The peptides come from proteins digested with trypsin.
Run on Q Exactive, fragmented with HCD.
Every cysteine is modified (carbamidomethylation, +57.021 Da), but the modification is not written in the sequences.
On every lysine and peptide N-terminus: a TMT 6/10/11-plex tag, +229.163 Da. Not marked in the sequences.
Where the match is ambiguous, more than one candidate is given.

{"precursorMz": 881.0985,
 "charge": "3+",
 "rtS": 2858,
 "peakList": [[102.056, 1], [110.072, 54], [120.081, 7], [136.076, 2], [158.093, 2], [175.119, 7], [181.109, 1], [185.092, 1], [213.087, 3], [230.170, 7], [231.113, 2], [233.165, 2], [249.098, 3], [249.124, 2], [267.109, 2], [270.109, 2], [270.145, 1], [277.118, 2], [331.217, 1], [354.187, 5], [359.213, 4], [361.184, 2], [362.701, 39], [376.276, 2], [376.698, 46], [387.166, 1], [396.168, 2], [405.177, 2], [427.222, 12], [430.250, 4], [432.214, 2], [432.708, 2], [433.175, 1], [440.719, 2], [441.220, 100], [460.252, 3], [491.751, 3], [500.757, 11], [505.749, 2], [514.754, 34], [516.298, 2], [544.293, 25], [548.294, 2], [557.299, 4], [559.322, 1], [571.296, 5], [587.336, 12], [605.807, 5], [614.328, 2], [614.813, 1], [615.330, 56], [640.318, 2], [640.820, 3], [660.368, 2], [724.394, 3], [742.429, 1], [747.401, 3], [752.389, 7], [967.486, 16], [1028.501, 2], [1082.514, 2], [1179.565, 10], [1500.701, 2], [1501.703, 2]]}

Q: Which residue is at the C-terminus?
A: Arginine (R).

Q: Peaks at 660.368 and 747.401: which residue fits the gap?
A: Observed difference: 87.033. Matching residue: serine (S). Residue mass: 87.032.

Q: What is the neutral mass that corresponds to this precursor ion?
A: 2640.274 Da, the result of (m/z minus 1.00728) times 3.

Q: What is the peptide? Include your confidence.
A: EANAHEFISSFPDGYSTVVGER
ID confidence: almost certain

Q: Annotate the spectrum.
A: 175.119 is y1, 361.184 is y3, 460.252 is y4, 559.322 is y5, 660.368 is y6, 747.401 is y7, 967.486 is y9, 1082.514 is y10, 1179.565 is y11, 1500.701 is y14, 359.213 is b1, 430.250 is b2, 544.293 is b3, 615.330 is b4, 752.389 is b5, 376.698 is b5 2+, 441.220 is b6 2+, 1028.501 is b7, 514.754 is b7 2+, 571.296 is b8 2+, 614.813 is b9 2+, 158.093 is y1-NH3, 432.214 is b6-H2O 2+, 432.708 is b6-NH3 2+, 505.749 is b7-H2O 2+, 605.807 is b9-H2O 2+, 331.217 is a1, 516.298 is a3, 587.336 is a4, 724.394 is a5, 185.092 is internal-PD-CO, 213.087 is internal-PD, 249.098 is internal-HE-H2O, 249.124 is internal-EF-CO, 267.109 is internal-HE, 270.109 is internal-PDG, 277.118 is internal-EF, 433.175 is internal-PDGY, 102.056 is immonium E, 110.072 is immonium H, 120.081 is immonium F, 136.076 is immonium Y, 230.170 is whole tag, 1501.703 is y14 M+1

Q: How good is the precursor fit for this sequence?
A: The calculated m/z equals 881.0959; accordingly, the error equals +2.9 ppm.

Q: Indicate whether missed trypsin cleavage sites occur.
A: No, none.

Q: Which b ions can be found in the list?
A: b1, b2, b3, b4, b5, b6, b7, b8 and b9.

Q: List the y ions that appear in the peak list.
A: y1, y3, y4, y5, y6, y7, y9, y10, y11 and y14.